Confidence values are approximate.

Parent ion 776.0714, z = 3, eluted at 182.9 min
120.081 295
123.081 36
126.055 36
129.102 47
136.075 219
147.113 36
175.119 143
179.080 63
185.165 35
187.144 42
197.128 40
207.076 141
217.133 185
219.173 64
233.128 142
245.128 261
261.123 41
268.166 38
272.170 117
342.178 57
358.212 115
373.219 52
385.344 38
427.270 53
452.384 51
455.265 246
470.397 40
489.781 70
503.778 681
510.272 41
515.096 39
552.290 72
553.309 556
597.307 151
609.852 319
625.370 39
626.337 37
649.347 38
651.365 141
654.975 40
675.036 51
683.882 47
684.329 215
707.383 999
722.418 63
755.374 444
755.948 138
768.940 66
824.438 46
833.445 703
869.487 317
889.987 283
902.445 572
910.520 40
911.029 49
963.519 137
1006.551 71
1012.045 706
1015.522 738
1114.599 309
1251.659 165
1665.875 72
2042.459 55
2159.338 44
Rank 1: [+43.0058]-YPPFLPVAFHVLFASSHTPR
Assignment confidence: 99%
Could also be: none
PTMs: carbamylation on the N-terminus
Formula: C113H160N28O26
Error: -5.8 ppm
Bonds covered: 15 of 19
Protein's organism: Homo sapiens
Measured neutral mass: 2325.192 Da
Identified fragments:
120.081 295 imm(F)
123.081 36 none
126.055 36 none
129.102 47 none
136.075 219 imm(Y)
147.113 36 none
175.119 143 y1
179.080 63 a1
185.165 35 none
187.144 42 none
197.128 40 PV internal
207.076 141 b1
217.133 185 PF-CO internal
219.173 64 none
233.128 142 none
245.128 261 PF internal
261.123 41 none
268.166 38 PVA internal
272.170 117 y2
342.178 57 PPF internal
358.212 115 PFL internal
373.219 52 y3
385.344 38 none
427.270 53 none
452.384 51 none
455.265 246 PPFL internal
470.397 40 none
489.781 70 none
503.778 681 none
510.272 41 y4
515.096 39 none
552.290 72 PVAFH internal
553.309 556 none
597.307 151 y5
609.852 319 none
625.370 39 PFLPVA internal
626.337 37 y11++
649.347 38 none
651.365 141 none
654.975 40 none
675.036 51 y18+++
683.882 47 none
684.329 215 none
707.383 999 y19+++
722.418 63 none
755.374 444 y7
755.948 138 none
768.940 66 none
824.438 46 y15-H2O++
833.445 703 y15++
869.487 317 none
889.987 283 y16++
902.445 572 y8
910.520 40 none
911.029 49 none
963.519 137 y17++
1006.551 71 none
1012.045 706 y18++
1015.522 738 y9
1114.599 309 y10
1251.659 165 y11
1665.875 72 y15
2042.459 55 none
2159.338 44 none

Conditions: Biological source: Homo sapiens. Experimental condition: run type: fraction series; strain: HEK293; material: cells; dose: 1 mg peptide; fraction: 06. Proteins were digested with trypsin. Fragmentation type: HCD.